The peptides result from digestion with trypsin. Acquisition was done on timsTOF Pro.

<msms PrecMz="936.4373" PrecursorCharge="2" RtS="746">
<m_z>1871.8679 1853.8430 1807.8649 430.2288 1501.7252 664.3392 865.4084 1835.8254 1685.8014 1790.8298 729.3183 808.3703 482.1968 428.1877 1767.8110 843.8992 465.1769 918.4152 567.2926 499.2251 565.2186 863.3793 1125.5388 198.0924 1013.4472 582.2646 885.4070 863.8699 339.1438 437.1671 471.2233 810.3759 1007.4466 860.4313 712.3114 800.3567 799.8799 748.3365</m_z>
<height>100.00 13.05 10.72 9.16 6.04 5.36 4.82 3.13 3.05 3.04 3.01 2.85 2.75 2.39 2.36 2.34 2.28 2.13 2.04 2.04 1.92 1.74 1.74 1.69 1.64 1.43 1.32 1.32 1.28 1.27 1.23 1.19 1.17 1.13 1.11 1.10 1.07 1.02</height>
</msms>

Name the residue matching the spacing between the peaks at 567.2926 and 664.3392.
Taking the difference yields 97.0466, in agreement with proline (P), residue mass 97.0528.

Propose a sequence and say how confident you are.
NAANGATFLM[Oxidation]NSPHPADK
Estimated probability: 99%
Competing matches: none close

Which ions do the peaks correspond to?
- 1871.8679: p
- 430.2288: y4
- 1501.7252: y14
- 664.3392: y6
- 865.4084: y8
- 729.3183: b8-H2O
- 808.3703: y15++
- 482.1968: b6-NH3
- 428.1877: b5
- 843.8992: y16++
- 567.2926: y5
- 499.2251: b6
- 863.3793: b17++
- 1125.5388: y10
- 582.2646: b7-H2O
- 1007.4466: b10
- 860.4313: b9
- 799.8799: y15-NH3++